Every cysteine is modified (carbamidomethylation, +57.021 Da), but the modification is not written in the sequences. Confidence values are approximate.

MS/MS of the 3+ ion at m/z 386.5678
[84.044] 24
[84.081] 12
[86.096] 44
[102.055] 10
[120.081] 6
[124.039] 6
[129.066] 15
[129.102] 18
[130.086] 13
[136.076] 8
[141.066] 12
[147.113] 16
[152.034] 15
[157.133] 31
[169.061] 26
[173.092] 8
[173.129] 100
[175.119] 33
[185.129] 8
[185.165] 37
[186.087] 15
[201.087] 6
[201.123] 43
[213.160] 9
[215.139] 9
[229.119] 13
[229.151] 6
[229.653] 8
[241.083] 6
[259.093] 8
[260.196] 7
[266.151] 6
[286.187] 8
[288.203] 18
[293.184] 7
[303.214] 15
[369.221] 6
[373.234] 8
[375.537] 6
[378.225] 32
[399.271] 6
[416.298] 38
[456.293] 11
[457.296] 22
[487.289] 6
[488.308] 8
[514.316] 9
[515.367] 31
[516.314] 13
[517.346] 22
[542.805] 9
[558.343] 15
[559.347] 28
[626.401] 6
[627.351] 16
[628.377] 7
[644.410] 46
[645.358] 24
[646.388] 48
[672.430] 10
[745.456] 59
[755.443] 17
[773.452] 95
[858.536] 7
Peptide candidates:
1. VEAIVETIKR [high, 99%]
Modifications: none
Molecular formula: C51H92N14O16
Theoretical neutral mass: 1156.6816 Da
Matched intensity: 32%
Observed mass: 1156.682 Da
Residues the ladder does not order: V1-E2
Peak assignments: 84.044: imm(E-H2O), 84.081: imm(K-NH3), 86.096: imm(L/I), 102.055: imm(E), 175.119: y1, 201.123: a2, 229.119: b2, 286.187: y2-NH3, 303.214: y2, 373.234: y6²⁺, 399.271: y3-NH3, 416.298: y3, 517.346: y4, 628.377: y5-H2O, 646.388: y5, 745.456: y6, 858.536: y7

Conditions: The sample is from Lathyrus oleraceus. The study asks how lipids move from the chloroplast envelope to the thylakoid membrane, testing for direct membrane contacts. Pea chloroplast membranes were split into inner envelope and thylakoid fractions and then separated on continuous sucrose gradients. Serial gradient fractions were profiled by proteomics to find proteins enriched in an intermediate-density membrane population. Recorded for this sample: material: chloroplast membrane fraction; extract: sucrose gradient membrane fraction, in-gel tryptic digest. The digesting enzyme was trypsin. Analysis was carried out on Orbitrap Eclipse.